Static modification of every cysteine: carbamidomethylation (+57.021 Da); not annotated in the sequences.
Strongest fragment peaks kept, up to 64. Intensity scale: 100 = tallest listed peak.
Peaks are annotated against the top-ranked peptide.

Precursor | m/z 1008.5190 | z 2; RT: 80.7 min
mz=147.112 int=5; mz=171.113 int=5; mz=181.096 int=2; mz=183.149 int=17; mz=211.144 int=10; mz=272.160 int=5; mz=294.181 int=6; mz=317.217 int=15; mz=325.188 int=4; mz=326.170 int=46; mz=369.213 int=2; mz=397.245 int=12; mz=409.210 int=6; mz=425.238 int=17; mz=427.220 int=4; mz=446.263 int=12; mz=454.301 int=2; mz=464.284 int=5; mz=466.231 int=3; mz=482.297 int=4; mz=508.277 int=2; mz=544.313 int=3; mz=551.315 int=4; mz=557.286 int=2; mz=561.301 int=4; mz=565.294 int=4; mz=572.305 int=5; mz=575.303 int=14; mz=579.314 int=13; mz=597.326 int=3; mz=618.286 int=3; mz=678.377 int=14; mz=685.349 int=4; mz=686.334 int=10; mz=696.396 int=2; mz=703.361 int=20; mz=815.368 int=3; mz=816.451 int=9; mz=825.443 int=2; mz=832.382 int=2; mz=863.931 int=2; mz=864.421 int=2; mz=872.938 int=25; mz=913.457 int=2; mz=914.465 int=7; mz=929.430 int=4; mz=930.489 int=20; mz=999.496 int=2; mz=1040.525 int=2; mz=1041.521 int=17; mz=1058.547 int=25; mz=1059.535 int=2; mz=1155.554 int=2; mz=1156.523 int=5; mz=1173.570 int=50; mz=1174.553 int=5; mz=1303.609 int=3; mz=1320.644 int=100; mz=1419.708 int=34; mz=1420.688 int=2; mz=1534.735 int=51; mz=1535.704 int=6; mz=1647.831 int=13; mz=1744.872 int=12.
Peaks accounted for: 147.112 [y1]; 317.217 [y3]; 446.263 [y4]; 575.303 [y5]; 703.361 [y6]; 816.451 [y7]; 930.489 [y8]; 1058.547 [y9]; 1173.570 [y10]; 1320.644 [y11]; 1419.708 [y12]; 1534.735 [y13]; 1647.831 [y14]; 1744.872 [y15]; 872.938 [y15++]; 171.113 [b2]; 272.160 [b3]; 369.213 [b4]; 482.297 [b5]; 597.326 [b6]; 696.396 [b7]; 557.286 [y5-H2O]; 685.349 [y6-H2O]; 686.334 [y6-NH3]; 913.457 [y8-NH3]; 1041.521 [y9-NH3]; 1155.554 [y10-H2O]; 1303.609 [y11-NH3]; 863.931 [y15-H2O++]; 864.421 [y15-NH3++]; 914.465 [y16-H2O++]; 464.284 [b5-H2O]; 579.314 [b6-H2O]; 678.377 [b7-H2O]; 825.443 [b8-H2O]; 454.301 [a5]; 183.149 [internal PL-CO]; 211.144 [internal PL]; 326.170 [internal PLD]; 425.238 [internal PLDV]; 427.220 [internal TPLD]; 572.305 [internal PLDVF]
Top hit: LGTPLDVFDQNIQEEGLK
Conf.: confident, 99%
Formula: C89H142N22O31; Error: +1.1 ppm; Intensity explained: 88%; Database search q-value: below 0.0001; Precursor neutral mass: 2015.023 Da; Order not shown by the fragments: L1-G2, G16-L17

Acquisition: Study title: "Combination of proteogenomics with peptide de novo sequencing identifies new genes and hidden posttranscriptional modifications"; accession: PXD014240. In terms of species, the sample is from Sordaria macrospora. Sample details: strain: R19027 (wild type); genotype: wild type; genome: PRJNA391581; material: mycelium; time: 7 days; medium: BMM liquid medium; method: trypsin digestion, pH 8. Proteolysis: trypsin.